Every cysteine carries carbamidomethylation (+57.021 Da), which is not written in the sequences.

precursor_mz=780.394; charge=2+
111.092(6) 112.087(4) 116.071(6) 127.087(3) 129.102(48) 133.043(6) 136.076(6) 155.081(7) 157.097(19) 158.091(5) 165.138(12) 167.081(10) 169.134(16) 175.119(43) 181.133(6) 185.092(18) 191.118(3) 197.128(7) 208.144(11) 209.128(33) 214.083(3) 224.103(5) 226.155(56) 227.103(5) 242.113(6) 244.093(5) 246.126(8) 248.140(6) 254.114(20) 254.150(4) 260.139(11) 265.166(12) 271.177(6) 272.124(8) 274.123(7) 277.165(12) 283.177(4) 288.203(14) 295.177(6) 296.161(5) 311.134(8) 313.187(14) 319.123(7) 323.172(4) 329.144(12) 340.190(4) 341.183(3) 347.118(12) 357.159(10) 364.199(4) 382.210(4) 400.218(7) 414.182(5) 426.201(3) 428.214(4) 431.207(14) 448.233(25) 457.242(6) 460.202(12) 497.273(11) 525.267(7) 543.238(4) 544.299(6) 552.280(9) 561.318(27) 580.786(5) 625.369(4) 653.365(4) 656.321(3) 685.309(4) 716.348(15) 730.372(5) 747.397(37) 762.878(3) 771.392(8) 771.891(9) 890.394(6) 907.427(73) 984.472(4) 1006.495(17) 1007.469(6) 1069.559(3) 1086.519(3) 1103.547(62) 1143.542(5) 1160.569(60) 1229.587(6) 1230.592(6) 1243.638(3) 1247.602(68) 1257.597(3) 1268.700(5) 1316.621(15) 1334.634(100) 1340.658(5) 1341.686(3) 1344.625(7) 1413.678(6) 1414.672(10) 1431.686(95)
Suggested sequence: KPSSGPVCWLCLR
Probability: 99%
Modifications: only the fixed ones | Molecular formula: C68H110N20O18S2 | Theoretical neutral mass: 1558.7748 Da | Neutral mass: 1558.773 Da
What each peak is: [(112.09, "immonium R-NH3"), (127.09, "internal GP-CO"), (133.04, "immonium C(cam)"), (155.08, "internal GP"), (157.10, "internal PS-CO"), (158.09, "y1-NH3"), (167.08, "internal PS-H2O"), (169.13, "internal PV-CO"), (175.12, "y1"), (185.09, "internal PS"), (197.13, "internal PV"), (208.14, "b2-H2O"), (209.13, "b2-NH3"), (224.10, "internal SGP-H2O"), (226.16, "b2"), (242.11, "internal SGP"), (246.13, "internal LC-CO"), (254.11, "internal PSS-H2O"), (254.15, "internal GPV"), (271.18, "y2-NH3"), (272.12, "internal PSS"), (274.12, "internal LC"), (288.20, "y2"), (295.18, "b3-H2O"), (296.16, "b3-NH3"), (313.19, "b3"), (319.12, "internal CW-CO"), (329.14, "internal PSSG"), (341.18, "internal SGPV"), (347.12, "internal CW"), (357.16, "internal PVC"), (382.21, "b4-H2O"), (400.22, "b4"), (414.18, "internal GPVC"), (426.20, "internal PSSGP"), (431.21, "y3-NH3"), (448.23, "y3"), (457.24, "b5"), (460.20, "internal CWL"), (525.27, "internal PSSGPV"), (543.24, "internal PVCW"), (552.28, "y8(2+)"), (561.32, "y4"), (580.79, "y9(2+)"), (625.37, "a7"), (653.37, "b7"), (656.32, "internal PVCWL"), (716.35, "y12(2+)"), (730.37, "y5-NH3"), (747.40, "y5"), (771.39, "prec-H2O(2+)"), (771.89, "prec-H2O(2+) isotope"), (890.39, "y6-NH3"), (907.43, "y6"), (1006.50, "y7"), (1086.52, "y8-NH3"), (1103.55, "y8"), (1143.54, "y9-NH3"), (1160.57, "y9"), (1229.59, "y10-H2O"), (1230.59, "y10-H2O isotope"), (1247.60, "y10"), (1316.62, "y11-H2O"), (1334.63, "y11"), (1413.68, "y12-H2O"), (1414.67, "y12-NH3"), (1431.69, "y12")]

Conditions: Recorded for this sample: run type: standard. Fragmentation was carried out by HCD. The sample consists of synthetic peptides.